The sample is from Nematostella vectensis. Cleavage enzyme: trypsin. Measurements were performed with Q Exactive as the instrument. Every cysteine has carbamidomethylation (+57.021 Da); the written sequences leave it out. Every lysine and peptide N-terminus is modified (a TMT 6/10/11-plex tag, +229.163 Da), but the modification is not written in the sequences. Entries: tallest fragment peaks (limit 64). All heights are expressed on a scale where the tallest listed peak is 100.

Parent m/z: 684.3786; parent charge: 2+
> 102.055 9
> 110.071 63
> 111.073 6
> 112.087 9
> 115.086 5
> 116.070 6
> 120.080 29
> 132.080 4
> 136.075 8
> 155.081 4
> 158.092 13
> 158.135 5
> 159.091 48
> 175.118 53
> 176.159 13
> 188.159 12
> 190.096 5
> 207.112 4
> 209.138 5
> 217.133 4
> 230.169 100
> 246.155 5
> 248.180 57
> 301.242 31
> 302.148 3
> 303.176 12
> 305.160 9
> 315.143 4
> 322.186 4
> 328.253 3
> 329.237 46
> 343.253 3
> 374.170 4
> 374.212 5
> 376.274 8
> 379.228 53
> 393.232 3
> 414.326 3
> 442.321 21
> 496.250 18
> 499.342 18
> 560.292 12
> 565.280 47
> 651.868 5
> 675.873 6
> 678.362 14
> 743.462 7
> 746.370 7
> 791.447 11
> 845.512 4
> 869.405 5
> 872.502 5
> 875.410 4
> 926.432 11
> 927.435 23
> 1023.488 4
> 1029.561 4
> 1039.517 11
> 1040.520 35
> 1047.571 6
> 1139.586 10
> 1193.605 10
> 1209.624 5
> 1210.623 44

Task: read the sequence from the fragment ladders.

Neutral mass 1366.743 Da (precursor m/z 684.3786, 2+).

Start at 19.018 (water plus a proton) and follow the y series from the C-terminus:
y1 175.118: +156.100 = R
y2 322.186: +147.068 = F
y4 496.250: +174.064 = possibly S + S
y(n) 869.405: +373.155 = an open gap
y(n) 926.432: +57.027 = G
y(n) 1039.517: +113.085 = L/I
Delta mass, final y ion to intact peptide (MH+): 328.23 = V with the terminal +229.16

For the b series, read from the N-terminus and start from a proton (1.007):
b1 329.237: +328.230 = V with the terminal +229.16
b2 442.321: +113.084 = L/I
b3 499.342: +57.021 = G
b5 743.462: +244.120 = a gap that could be F + P, or L/I + M
b6 872.502: +129.040 = E

Combined: VLG[244.120 Da]E[174.064 Da]FR. These steps give only the mass of each gap. Read L as L or I.

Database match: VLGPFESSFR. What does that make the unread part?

PF weighs 244.121, for the gap of 244.120.
SS weighs 174.064, for the gap of 174.064.
Total: 1366.745 Da calculated, 1366.743 Da from the precursor.

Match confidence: almost certain
Fragment matches:
mz,ion
175.118,y1
322.186,y2
496.250,y4
869.405,y7
926.432,y8
1039.517,y9
329.237,b1
442.321,b2
499.342,b3
743.462,b5
872.502,b6
158.092,y1-NH3
305.160,y2-NH3
301.242,a1
414.326,a2
302.148,internal GPF
374.170,internal PFE
102.055,Imm-E
112.087,Imm-R-NH3
120.080,Imm-F
230.169,whole tag